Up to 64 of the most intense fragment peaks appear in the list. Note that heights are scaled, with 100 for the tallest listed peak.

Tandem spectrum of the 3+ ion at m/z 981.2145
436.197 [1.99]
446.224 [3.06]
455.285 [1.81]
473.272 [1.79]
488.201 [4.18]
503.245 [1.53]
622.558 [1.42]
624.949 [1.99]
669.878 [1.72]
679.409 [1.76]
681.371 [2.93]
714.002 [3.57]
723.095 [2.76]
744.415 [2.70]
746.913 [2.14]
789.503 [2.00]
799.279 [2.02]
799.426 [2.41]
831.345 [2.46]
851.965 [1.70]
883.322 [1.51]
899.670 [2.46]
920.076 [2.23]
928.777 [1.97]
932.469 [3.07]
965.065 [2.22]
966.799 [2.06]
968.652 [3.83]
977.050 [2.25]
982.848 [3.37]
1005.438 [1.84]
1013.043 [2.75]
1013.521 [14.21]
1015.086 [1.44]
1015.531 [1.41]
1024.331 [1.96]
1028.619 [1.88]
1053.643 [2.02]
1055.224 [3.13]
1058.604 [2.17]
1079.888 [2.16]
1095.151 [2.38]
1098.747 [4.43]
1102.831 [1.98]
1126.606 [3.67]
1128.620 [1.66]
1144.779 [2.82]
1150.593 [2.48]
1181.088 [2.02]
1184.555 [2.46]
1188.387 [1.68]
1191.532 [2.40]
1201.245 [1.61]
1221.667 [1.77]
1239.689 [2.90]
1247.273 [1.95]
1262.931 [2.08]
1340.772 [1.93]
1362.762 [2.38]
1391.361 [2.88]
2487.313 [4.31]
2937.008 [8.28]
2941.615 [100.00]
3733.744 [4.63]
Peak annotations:
* 1013.521 = y(9)
* 1126.606 = y(10) +L
* 1239.689 = y(11) +L
* 669.878 = y(12)++ +V
* 2487.313 = y(22)
* 455.285 = b(4)
* 1028.619 = b(9)
* 851.965 = b(15)++
* 965.065 = b(17)++ +LL
* 1221.667 = y(11)-H2O
* 1013.043 = y(18)-NH3++
* 2941.615 = prec
Peptide: VLEIPYKGKDLSM[+15.9949]IVLLPNEIDGLQK
Match confidence: low, 60%
Runners-up: anything else [low, 40%]
Precursor neutral mass: 2940.622 Da

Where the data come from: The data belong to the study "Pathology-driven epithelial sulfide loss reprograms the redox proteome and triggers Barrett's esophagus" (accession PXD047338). The sample comes from Homo sapiens. The sample: material: esophageal biopsy. For digestion, trypsin was used. MS used: timsTOF Pro 2.